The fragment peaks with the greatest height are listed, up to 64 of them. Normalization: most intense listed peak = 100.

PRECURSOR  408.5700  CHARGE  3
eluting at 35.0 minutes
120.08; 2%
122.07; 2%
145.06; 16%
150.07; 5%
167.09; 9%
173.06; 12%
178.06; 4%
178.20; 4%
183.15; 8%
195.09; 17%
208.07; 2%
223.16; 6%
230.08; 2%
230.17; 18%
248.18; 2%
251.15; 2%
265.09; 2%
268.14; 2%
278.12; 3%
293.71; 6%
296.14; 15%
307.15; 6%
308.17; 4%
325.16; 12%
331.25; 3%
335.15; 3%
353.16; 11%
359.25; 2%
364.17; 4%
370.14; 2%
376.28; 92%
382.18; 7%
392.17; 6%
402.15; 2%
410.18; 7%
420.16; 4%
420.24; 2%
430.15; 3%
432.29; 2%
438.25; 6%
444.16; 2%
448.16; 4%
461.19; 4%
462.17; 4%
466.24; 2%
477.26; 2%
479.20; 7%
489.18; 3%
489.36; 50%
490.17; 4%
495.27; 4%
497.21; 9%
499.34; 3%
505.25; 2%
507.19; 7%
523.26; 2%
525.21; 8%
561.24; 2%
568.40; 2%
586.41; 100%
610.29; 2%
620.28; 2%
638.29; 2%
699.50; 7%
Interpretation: DGGTGHIPLK[TMT6plex] 99%
Modifications: a TMT 6/10/11-plex tag on K10; Mass error: +0.7 ppm; Explained intensity: 74%; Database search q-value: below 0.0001; Organism: Mus musculus; Observed mass: 1222.688 Da; Residues whose order the peaks leave open: D1-G2, T4-H6
Peak identities:
| m/z | ion |
|---|---|
| 376.28 | y1 |
| 489.36 | y2 |
| 586.41 | y3 |
| 293.71 | y3^2 |
| 699.50 | y4 |
| 173.06 | b2 |
| 230.08 | b3 |
| 525.21 | b6 |
| 638.29 | b7 |
| 359.25 | y1-NH3 |
| 568.40 | y3-H2O |
| 370.14 | b5-H2O |
| 507.19 | b6-H2O |
| 620.28 | b7-H2O |
| 145.06 | a2 |
| 497.21 | a6 |
| 610.29 | a7 |
| 167.09 | int(GH-CO) |
| 195.09 | int(GH) |
| 223.16 | int(HI-CO) |
| 251.15 | int(HI) |
| 278.12 | int(TGH-H2O) |
| 296.14 | int(TGH) |
| 308.17 | int(GHI) |
| 353.16 | int(GTGH) |
| 230.17 | whole tag |

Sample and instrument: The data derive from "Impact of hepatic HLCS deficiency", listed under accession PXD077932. This one is from Mus musculus. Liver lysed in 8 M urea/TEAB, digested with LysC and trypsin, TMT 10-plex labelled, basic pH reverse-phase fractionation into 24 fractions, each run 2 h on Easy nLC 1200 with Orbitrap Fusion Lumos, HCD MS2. Sample details: run type: fraction series; material: liver; genotype: Hlcs floxed; time: 24 h fasted; tmt mix: eGFP-injected control and iCre-injected Hlcs liver knockout; fraction: 20. Proteins were cut into peptides with trypsin. For these measurements the instrument was Orbitrap Fusion Lumos and fragmentation was done by HCD.